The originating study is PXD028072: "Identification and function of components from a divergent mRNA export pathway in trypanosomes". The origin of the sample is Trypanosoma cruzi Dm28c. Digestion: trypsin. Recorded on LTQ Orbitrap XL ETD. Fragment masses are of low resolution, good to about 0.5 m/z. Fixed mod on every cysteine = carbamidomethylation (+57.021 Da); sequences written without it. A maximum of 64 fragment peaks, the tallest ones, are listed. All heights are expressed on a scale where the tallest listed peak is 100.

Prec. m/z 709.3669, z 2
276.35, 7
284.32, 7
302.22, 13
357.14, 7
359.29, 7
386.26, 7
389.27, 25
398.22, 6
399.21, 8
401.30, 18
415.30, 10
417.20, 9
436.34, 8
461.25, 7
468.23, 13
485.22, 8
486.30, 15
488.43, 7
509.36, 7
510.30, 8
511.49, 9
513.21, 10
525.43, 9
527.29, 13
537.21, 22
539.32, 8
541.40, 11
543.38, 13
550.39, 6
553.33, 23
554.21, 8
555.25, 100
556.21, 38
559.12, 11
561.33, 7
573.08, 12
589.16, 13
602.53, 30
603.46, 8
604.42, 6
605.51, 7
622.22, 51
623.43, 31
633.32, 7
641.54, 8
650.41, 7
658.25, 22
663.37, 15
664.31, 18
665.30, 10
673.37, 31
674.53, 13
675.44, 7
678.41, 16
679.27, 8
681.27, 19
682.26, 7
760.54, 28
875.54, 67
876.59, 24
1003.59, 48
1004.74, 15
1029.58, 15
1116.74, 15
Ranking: {"TAELQDSANVITR": 0.99}
Molecular formula: C58H100N18O23 | Precursor error: -1.1 ppm | Intensity explained: 40% | Backbone bonds with an ion: 9 of 12 | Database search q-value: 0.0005 | Taxon: Trypanosoma cruzi | Neutral mass: 1416.719 Da
Fragment annotation:
276.35 → y2
389.27 → y3
488.43 → y4
602.53 → y5
673.37 → y6
760.54 → y7
875.54 → y8
1003.59 → y9
1116.74 → y10
559.12 → y10²⁺
302.22 → b3
415.30 → b4
543.38 → b5
658.25 → b6
1029.58 → b10
284.32 → b3-H2O
525.43 → b5-H2O
603.46 → y5 13C
674.53 → y6 13C
876.59 → y8 13C
1004.74 → y9 13C